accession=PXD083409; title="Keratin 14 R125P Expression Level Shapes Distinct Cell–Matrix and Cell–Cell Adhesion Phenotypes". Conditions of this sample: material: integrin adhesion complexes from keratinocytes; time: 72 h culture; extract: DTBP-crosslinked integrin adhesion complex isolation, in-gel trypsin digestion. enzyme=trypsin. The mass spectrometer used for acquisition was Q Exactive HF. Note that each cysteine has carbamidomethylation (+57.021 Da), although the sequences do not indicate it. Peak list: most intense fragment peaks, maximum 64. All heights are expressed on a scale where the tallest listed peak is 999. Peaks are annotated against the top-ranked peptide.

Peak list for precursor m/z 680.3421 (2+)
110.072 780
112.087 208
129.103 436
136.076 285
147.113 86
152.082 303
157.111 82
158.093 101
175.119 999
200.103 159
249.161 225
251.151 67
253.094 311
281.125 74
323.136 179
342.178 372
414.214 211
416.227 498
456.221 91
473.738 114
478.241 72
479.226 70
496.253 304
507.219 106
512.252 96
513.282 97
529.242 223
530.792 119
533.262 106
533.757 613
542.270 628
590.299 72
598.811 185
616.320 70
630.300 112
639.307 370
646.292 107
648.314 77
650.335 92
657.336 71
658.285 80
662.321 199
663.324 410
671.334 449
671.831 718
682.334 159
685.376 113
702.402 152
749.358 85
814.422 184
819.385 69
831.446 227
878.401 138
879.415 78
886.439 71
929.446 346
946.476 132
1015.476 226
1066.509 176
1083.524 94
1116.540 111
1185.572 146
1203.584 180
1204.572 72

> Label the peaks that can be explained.
- 110.072: Imm-H
- 112.087: Imm-R-NH3
- 136.076: Imm-Y
- 158.093: y(1)-NH3
- 175.119: y(1)
- 249.161: a(2)
- 251.151: internal LH
- 253.094: internal HD
- 414.214: b(3)
- 416.227: y(7)++
- 473.738: y(8)++
- 529.242: b(4)
- 533.262: y(9)-H2O++
- 533.757: y(9)-NH3++
- 542.270: y(9)++
- 590.299: y(10)-NH3++
- 598.811: y(10)++
- 658.285: b(5)
- 671.334: precursor-H2O++
- 671.831: precursor-NH3++
- 685.376: y(6)-NH3
- 702.402: y(6)
- 814.422: y(7)-NH3
- 831.446: y(7)
- 929.446: y(8)-NH3
- 946.476: y(8)
- 1066.509: y(9)-NH3
- 1083.524: y(9)
- 1185.572: b(10)

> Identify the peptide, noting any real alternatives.
YLHDESGLNRR 0.99

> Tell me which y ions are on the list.
y1, y6, y7, y8, y9 and y10.

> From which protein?
Septin-2 (SEPTIN2, Q15019), residues 129 to 139.

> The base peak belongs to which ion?
m/z 175.119, ion y(1), the last residue (R), charge 1+.

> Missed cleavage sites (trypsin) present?
Count: 1. Location: after R10.